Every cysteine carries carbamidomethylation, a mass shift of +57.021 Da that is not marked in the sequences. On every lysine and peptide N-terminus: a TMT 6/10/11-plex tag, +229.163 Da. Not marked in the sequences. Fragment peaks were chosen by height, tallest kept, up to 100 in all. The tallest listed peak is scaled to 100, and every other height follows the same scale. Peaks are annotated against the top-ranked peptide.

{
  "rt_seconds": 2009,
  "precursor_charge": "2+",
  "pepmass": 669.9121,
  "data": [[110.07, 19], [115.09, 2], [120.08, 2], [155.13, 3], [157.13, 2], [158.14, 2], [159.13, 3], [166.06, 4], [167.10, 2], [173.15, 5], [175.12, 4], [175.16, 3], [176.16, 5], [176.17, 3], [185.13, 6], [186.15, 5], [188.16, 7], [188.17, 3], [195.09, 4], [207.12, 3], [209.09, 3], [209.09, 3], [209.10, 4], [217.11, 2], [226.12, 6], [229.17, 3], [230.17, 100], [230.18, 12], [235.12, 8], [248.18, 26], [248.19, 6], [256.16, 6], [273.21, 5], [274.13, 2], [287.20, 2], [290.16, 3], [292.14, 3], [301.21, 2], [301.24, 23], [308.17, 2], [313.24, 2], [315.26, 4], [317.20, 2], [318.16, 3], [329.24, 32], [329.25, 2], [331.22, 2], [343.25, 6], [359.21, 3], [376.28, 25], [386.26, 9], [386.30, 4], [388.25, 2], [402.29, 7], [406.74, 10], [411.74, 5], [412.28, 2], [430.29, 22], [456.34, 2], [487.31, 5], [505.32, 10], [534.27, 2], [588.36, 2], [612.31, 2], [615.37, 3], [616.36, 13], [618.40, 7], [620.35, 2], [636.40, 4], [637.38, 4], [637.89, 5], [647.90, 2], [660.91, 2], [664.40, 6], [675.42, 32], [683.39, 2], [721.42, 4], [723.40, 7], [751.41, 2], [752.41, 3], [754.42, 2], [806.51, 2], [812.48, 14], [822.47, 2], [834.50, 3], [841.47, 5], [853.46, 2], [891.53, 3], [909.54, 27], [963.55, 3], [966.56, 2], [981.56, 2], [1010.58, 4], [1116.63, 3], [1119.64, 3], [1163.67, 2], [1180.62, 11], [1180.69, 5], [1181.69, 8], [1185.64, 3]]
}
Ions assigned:
mz,ion
110.07,H immonium
230.17,whole tag
292.14,internal-PHG
301.24,a1
308.17,internal-HGL
329.24,b1
376.28,y1
402.29,a2
406.74,y5++
412.28,b2-H2O
430.29,b2
505.32,y2
534.27,internal-PHGLE
618.40,y3
636.40,a4
660.91,parent-H2O++
664.40,b4
675.42,y4
721.42,b5
806.51,a6
812.48,y5
834.50,b6
891.53,y6-H2O
909.54,y6
963.55,b7
1010.58,y7
Best hit: VTPHGLEK (0.99)
Formula: C55[13C]8H105N13[15N]2O16
Mass error: +1.8 ppm
Explained intensity: 55%
Neutral mass: 1337.810 Da

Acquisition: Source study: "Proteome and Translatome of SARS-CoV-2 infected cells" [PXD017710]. Origin (species): Homo sapiens. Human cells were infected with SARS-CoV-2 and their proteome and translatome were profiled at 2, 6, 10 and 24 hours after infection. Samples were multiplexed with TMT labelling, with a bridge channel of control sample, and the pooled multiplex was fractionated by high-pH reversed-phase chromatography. Sample conditions: run type: fraction series; material: cells; fraction: 5. Digestion enzyme: trypsin. Tandem mass spectra were obtained on Q Exactive HF by means of HCD fragmentation.